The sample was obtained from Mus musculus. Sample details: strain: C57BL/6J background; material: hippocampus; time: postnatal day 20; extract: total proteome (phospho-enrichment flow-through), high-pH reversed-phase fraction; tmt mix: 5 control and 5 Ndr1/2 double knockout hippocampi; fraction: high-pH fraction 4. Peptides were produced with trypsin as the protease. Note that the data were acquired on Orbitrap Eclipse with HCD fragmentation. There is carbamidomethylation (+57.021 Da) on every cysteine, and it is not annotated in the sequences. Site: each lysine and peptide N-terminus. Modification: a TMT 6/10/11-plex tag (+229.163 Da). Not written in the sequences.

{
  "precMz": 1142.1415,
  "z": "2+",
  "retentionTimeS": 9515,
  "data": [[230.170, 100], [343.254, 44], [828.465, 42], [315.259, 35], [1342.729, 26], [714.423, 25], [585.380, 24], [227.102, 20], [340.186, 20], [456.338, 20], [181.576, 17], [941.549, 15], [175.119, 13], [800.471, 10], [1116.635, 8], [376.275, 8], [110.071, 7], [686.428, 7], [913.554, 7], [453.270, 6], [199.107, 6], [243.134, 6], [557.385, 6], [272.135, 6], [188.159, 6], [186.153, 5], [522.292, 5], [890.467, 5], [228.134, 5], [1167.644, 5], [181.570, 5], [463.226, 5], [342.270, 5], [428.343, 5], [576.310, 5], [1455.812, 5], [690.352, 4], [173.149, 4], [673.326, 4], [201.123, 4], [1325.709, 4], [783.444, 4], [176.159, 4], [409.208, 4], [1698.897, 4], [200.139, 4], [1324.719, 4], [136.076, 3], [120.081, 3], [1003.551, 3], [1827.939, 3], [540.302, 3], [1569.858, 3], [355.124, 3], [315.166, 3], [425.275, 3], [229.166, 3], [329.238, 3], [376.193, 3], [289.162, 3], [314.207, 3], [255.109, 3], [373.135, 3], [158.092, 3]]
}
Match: IIEENIPELLSLNLSSNR
Certainty: almost certain, 99%
Modified residues: only the fixed ones
Formula: C97[13C]4H172N25[15N]O33
Error: -0.0 ppm
Protein: Nuclear RNA export factor 1 (Nxf1, Q99JX7)
Protein's organism: Mus musculus
Observed mass: 2282.268 Da
Annotation:
158.092,y(1)-NH3
175.119,y(1)
199.107,int. PE-CO
200.139,int. NI-CO
201.123,int. LS
227.102,int. PE
228.134,int. NI
230.170,whole tag
243.134,int. IE
272.135,y(2)-NH3
289.162,y(2)
314.207,int. LLS
315.166,int. SLN
315.259,a(1)
340.186,int. IPE
343.254,b(1)
355.124,int. EEN-H2O
373.135,int. EEN
376.193,y(3)
428.343,a(2)
453.270,int. IPEL
456.338,b(2)
463.226,y(4)
540.302,int. PELLS
557.385,a(3)
576.310,y(5)
585.380,b(3)
673.326,y(6)-NH3
686.428,a(4)
690.352,y(6)
714.423,b(4)
800.471,a(5)
828.465,b(5)
890.467,y(8)
913.554,a(6)
941.549,b(6)
1003.551,y(9)
1116.635,y(10)
1167.644,b(8)
1324.719,y(12)-H2O
1325.709,y(12)-NH3
1342.729,y(12)
1455.812,y(13)
1569.858,y(14)
1698.897,y(15)
1827.939,y(16)